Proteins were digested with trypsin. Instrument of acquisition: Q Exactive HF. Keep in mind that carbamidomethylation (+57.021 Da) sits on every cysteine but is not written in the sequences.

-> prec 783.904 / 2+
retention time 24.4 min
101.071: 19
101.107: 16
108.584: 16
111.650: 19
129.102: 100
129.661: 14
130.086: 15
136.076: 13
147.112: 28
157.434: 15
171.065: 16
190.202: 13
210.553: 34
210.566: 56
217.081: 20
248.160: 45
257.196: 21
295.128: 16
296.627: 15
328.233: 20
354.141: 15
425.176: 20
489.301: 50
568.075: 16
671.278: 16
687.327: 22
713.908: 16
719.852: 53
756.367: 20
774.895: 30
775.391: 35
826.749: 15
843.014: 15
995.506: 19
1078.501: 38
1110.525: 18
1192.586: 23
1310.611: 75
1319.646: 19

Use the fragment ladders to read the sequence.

The precursor ion at m/z 783.904 carries charge 2+, so its neutral mass is 1565.793 Da.

Start at 19.018 (water plus a proton) and follow the y series from the C-terminus:
y1 147.112: +128.094 = K
y2 248.160: +101.048 = T
y4 489.301: +241.141 = a gap (could be L/I + Q, in either order)
y(n) 995.506: +506.205 = a gap (residues unknown)
y(n) 1110.525: +115.019 = D
y(n) 1310.611: +200.086 = a gap (could be A + E, in either order)
End of the y ladder to MH+: 256.19 = perhaps K + K

b series from the N-terminal end, starting value H+ (1.007):
b2 257.196: +256.189 = perhaps K + K
b3 328.233: +71.037 = A
b(n) 687.327: +359.094 = a gap (residues unknown)
b(n) 1078.501: +391.174 = a gap (residues unknown)
b(n) 1319.646: +241.145 = a gap (could be L/I + Q, in either order)
What is left from the last b ion to MH+ less water: 229.14 = a gap (could be K + T, in either order)

Given the precursor mass, the b ion at 328.233 and the y ion at 1110.525 break bonds that are 129.05 apart: E
Given the precursor mass, the b ion at 687.327 and the y ion at 995.506 break bonds that are 115.02 apart: D

So far the sequence reads [256.189 Da]AEDD[391.174 Da][241.145 Da]TK, with masses in place of the unread parts.

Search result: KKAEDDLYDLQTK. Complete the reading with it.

KK accounts for the 256.189 gap (calc. 256.190).
LYD accounts for the 391.174 gap (calc. 391.174).
LQ accounts for the 241.145 gap (calc. 241.143).
The whole peptide comes to 1565.794 Da, against 1565.793 measured.

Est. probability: 0.99
What each peak is: 147.112 [y1]; 248.160 [y2]; 489.301 [y4]; 995.506 [y8]; 1110.525 [y9]; 1310.611 [y11]; 719.852 [y12++]; 257.196 [b2]; 328.233 [b3]; 687.327 [b6]; 1078.501 [b9]; 1319.646 [b11]; 129.102 [y1-H2O]; 130.086 [y1-NH3]; 101.107 [a1]; 774.895 [prec-H2O++]; 775.391 [prec-NH3++]; 101.071 [Imm-Q]; 136.076 [Imm-Y]